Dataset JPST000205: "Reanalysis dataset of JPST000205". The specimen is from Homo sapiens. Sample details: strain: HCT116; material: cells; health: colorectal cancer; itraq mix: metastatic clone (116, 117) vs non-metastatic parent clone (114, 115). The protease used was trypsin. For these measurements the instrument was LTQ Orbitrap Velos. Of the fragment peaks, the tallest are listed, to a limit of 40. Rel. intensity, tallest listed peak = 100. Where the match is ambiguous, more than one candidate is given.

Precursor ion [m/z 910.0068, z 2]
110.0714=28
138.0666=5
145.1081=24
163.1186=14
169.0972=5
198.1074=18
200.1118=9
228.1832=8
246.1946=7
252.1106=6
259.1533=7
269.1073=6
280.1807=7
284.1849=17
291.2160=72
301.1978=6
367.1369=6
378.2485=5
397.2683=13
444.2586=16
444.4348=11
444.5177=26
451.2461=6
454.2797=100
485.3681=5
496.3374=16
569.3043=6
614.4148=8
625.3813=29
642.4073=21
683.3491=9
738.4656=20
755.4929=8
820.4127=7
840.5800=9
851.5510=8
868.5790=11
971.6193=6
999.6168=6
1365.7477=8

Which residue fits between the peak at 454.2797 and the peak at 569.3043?
The match is aspartate (D): gap 115.0246, residue mass 115.0269.

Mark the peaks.
- 291.2160: y1
- 454.2797: y2
- 569.3043: y3
- 683.3491: y4
- 820.4127: y5
- 642.4073: b4
- 755.4929: b5
- 868.5790: b6
- 999.6168: b7
- 1365.7477: b10
- 397.2683: b2-NH3
- 496.3374: b3-NH3
- 625.3813: b4-NH3
- 738.4656: b5-NH3
- 851.5510: b6-NH3
- 485.3681: a3
- 614.4148: a4
- 840.5800: a6
- 971.6193: a7
- 252.1106: HN internal
- 269.1073: MH internal
- 367.1369: HND internal
- 110.0714: imm H
- 145.1081: whole tag

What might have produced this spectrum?
1. (+144.10)-RLVELLMHNDYK(+144.10) (very strong, 99%)

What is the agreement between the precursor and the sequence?
The expected m/z is 910.0106, making the error -4.1 ppm.

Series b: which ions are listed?
b4, b5, b6, b7 and b10.

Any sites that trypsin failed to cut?
missed=1; after R1.

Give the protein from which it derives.
Importin subunit alpha-5 (KPNA1, P52294), residues 300 to 311; the same sequence is also encoded elsewhere (other genes: 2).